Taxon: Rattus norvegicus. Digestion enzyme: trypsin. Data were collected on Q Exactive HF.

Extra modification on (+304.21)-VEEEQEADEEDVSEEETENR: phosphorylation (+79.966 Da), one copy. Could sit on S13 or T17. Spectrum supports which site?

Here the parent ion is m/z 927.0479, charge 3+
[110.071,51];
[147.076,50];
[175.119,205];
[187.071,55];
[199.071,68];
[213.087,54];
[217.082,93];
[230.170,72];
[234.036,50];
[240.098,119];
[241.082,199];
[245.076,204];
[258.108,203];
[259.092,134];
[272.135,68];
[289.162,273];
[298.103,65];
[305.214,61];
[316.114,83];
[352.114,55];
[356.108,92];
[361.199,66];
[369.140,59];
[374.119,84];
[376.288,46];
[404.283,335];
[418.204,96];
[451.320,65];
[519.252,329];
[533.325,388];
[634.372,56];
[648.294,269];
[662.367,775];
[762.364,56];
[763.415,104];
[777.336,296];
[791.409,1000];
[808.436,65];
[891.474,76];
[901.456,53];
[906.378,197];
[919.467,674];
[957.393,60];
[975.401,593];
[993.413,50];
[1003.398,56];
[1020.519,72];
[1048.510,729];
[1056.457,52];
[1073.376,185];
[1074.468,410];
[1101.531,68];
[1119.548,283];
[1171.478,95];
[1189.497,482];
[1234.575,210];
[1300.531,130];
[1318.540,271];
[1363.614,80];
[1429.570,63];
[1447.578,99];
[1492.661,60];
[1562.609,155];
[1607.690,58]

The residue carrying it is S13: (+304.21)-VEEEQEADEEDVS(+79.97)EEETENR. Supporting ion data: y4 at 519.252, y5 at 648.294 and y6 at 777.336. Fit: S13, not T17.

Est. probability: 0.99
Peak labels: y1 (175.119), int. AD (187.071), int. DE-CO (217.082), int. EQ-H2O (240.098), int. EE-H2O (241.082), int. DE (245.076), int. EQ (258.108), int. EE (259.092), y2-NH3 (272.135), y2 (289.162), int. EAD-H2O (298.103), cleaved tag (305.214), int. EAD (316.114), int. DEE-H2O (356.108), int. DEE (374.119), a1 (376.288), b1 (404.283), y3 (418.204), y4 (519.252), b2 (533.325), a3 (634.372), y5 (648.294), b3 (662.367), a4 (763.415), y6 (777.336), b4 (791.409), a5 (891.474), b5-H2O (901.456), y7 (906.378), b5 (919.467), y8-H3PO4 (975.401), a6 (1020.519), b6 (1048.510), y8 (1073.376), y9-H3PO4 (1074.468), b7-H2O (1101.531), b7 (1119.548), y10-H3PO4 (1189.497), b8 (1234.575), y11-H3PO4 (1318.540), b9 (1363.614), y12-H3PO4 (1447.578), b10 (1492.661), y13-H3PO4 (1562.609), b11 (1607.690)